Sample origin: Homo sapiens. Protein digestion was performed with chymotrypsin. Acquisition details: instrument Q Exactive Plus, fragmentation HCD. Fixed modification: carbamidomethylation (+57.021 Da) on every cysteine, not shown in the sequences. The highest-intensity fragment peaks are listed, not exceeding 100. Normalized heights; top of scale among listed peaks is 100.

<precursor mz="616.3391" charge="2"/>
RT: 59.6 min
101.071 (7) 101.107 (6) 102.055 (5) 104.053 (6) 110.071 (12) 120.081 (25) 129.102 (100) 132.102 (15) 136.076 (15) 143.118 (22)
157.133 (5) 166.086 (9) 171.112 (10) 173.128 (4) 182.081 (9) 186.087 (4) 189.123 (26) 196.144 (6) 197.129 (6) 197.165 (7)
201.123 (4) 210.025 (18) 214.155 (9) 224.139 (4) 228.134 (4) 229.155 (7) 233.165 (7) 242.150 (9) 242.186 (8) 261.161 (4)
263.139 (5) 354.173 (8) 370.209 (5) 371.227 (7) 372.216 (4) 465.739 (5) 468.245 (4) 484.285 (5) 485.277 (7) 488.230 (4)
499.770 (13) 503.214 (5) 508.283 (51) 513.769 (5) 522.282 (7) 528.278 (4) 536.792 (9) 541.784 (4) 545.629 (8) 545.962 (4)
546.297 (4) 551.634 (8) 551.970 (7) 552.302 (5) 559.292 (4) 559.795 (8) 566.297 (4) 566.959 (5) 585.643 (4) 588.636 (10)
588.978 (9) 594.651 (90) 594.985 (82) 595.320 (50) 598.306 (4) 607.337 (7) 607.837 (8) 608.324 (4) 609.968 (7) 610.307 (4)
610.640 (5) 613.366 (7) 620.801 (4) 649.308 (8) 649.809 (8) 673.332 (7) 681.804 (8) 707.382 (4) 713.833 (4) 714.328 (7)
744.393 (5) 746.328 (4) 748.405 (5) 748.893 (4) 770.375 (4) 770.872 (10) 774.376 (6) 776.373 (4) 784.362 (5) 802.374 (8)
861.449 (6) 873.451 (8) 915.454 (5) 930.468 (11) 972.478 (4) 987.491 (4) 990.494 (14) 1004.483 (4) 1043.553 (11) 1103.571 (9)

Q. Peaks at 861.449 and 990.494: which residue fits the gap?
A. The gap is 129.045, which matches glutamate (E), residue mass 129.043.

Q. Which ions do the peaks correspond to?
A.
  132.102 y1
  189.123 y2
  861.449 y8
  990.494 y9
  1103.571 y10
  242.186 b2
  371.227 b3
  485.277 b4
  613.366 b5
  873.451 b7
  930.468 b8
  465.739 b8 2+
  1043.553 b9
  522.282 b9 2+
  171.112 y2-H2O
  972.478 y9-H2O
  468.245 b4-NH3
  513.769 b9-NH3 2+
  541.784 b10-H2O 2+
  101.107 a1
  607.337 precursor-H2O 2+
  102.055 imm E
  104.053 imm M
  607.837 precursor-H2O 2+ isotope

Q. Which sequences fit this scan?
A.
  KLENKMEGIGL 99%